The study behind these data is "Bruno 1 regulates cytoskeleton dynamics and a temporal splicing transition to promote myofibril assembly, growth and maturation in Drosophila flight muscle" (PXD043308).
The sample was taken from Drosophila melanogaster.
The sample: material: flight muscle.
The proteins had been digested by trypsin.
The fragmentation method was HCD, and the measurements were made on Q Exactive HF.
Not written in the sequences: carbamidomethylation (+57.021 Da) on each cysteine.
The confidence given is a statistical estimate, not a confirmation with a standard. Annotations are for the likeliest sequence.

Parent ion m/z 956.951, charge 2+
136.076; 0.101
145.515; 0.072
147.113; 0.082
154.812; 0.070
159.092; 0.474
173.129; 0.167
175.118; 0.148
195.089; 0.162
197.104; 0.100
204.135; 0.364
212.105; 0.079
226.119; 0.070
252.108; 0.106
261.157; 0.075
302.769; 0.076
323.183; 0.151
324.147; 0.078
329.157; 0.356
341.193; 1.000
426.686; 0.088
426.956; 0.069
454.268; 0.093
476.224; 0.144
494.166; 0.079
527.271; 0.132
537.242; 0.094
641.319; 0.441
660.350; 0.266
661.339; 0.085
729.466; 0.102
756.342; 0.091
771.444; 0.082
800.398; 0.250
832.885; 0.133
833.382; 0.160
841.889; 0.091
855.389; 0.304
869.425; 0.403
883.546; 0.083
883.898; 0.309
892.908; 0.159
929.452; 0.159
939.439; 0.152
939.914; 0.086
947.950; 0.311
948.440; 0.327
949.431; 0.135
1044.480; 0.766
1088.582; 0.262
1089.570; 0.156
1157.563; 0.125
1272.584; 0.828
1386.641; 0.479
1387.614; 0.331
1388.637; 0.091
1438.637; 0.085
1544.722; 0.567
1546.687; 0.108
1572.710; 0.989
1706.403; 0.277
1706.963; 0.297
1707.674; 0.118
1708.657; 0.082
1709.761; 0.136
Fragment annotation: 147.113 [y1+ +K], 204.135 [y2+ +G], 341.193 [y3+ +H], 527.271 [y4+ +W], 641.319 [y5+ +N], 756.342 [y6+ +D], 869.425 [y7+ +L], 329.157 [b3+ +GRD], 476.224 [b4+ +F], 800.398 [b7+ +PNI], 929.452 [b8+ +E], 1044.480 [b9+ +D], 1157.563 [b10+ +L], 1272.584 [b11+ +D], 1386.641 [b12+ +N], 1572.710 [b13+ +W], 1709.761 [b14+ +H], 855.389 [b14++], 883.898 [b15++ +G], 323.183 [y3-H2O+], 841.889 [y14-NH3++], 197.104 [b2-NH3+], 1544.722 [a13+], 947.950 [prec-H2O++], 948.440 [prec-NH3++], 195.089 [internal HG], 212.105 [internal PN], 324.147 [internal WH], 159.092 [immonium W]
Leading candidate: GRDFPNIEDLDNWHGK (prob. 0.99)
Modified residues: none
Chemical formula: C84H121N25O27
Theoretical neutral mass: 1911.8864 Da
Intensity explained: 68%
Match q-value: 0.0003
Source protein: transketolase (Tkt, Q9VHN7)
Residues: 247-262
Organism: Drosophila melanogaster